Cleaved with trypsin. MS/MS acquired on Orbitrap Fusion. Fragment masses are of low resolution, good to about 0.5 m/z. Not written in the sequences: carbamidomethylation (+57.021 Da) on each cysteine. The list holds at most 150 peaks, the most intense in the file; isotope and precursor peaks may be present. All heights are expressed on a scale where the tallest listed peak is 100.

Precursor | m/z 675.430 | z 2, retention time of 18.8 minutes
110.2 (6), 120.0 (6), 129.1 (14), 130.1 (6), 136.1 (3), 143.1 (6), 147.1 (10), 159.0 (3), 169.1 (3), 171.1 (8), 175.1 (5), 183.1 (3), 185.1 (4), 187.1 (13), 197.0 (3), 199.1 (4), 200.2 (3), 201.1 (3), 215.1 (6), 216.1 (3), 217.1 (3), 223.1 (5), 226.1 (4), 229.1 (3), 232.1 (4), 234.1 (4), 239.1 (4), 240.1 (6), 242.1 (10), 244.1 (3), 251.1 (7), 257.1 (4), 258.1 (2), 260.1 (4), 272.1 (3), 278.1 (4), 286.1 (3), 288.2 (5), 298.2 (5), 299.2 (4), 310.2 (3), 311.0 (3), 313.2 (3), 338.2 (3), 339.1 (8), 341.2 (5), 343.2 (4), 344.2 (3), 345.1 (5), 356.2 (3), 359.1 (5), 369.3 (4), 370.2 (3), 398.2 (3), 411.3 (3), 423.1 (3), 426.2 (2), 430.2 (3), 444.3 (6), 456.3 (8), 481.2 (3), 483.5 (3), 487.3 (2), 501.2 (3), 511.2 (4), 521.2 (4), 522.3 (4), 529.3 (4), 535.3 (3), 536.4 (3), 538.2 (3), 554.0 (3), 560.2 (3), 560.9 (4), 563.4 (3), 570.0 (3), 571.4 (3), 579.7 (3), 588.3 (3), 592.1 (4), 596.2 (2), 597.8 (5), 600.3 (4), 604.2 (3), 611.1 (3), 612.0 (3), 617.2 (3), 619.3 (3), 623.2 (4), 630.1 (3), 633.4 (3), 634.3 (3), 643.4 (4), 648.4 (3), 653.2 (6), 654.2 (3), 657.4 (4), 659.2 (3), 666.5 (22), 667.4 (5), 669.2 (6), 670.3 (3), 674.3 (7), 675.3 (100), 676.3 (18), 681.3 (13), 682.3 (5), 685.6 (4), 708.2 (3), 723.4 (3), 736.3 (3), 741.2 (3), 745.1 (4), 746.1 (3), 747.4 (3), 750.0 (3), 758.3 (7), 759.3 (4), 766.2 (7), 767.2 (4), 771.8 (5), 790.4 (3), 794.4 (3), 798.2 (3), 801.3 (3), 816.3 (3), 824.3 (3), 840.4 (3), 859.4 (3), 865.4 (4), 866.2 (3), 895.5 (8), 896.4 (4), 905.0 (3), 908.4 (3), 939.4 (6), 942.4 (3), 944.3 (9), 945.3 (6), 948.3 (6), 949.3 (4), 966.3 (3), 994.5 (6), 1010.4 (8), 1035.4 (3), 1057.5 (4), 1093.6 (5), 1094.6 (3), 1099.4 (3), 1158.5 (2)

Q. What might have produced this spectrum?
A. QQVVTIPKPVIK
Posterior probability: 99%

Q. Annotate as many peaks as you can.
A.
y1-H2O: 129.1
y1: 147.1
a2: 229.1
b2-H2O: 239.1
y2-H2O: 242.1
b2: 257.1
y2: 260.1
b3-H2O: 338.2
b3-NH3: 339.1
b3: 356.2
y3: 359.1
y4: 456.3
b5-H2O: 538.2
prec-H2O^2+: 666.5
b6: 669.2
b6 13C: 670.3
y6: 681.3
y6 13C: 682.3
b7: 766.2
b7 13C: 767.2
y7: 794.4
y8: 895.5
y8 13C: 896.4
y9: 994.5
y10: 1093.6
y10 13C: 1094.6